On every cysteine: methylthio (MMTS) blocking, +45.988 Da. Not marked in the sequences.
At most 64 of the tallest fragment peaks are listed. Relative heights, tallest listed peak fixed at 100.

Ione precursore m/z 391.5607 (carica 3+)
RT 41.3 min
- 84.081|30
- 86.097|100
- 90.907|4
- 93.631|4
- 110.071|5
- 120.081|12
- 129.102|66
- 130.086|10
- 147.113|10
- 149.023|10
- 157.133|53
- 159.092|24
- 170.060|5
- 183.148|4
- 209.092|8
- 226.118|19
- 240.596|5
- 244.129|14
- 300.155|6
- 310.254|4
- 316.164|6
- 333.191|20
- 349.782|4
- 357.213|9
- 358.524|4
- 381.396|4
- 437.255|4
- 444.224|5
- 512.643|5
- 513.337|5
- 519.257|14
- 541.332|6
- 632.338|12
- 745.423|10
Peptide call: AIDKIIGEWK, confident
PTMs: none; Molecular formula: C55H89N13O15; Calculated monoisotopic mass: 1171.6601 Da; Precursor error: +0.1 ppm; Protein's organism: Diaphorina citri; Neutral mass: 1171.660 Da
Peaks accounted for:
147.113: y1 +K
333.191: y2 +W
519.257: y4 +GE
632.338: y5 +I
745.423: y6 +I
300.155: b3 +AID
541.332: b5 +KI
129.102: y1-H2O
130.086: y1-NH3
316.164: y2-NH3
444.224: y3-H2O
157.133: a2
513.337: a5
244.129: int(DK)
357.213: int(IDK)
84.081: imm(K-NH3)
86.097: imm(L/I)
159.092: imm(W)

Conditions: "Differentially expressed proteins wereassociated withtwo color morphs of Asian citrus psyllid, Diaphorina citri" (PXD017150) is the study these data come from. organism=Diaphorina citri. The proteins had been digested by trypsin. Which instrument? Q Exactive.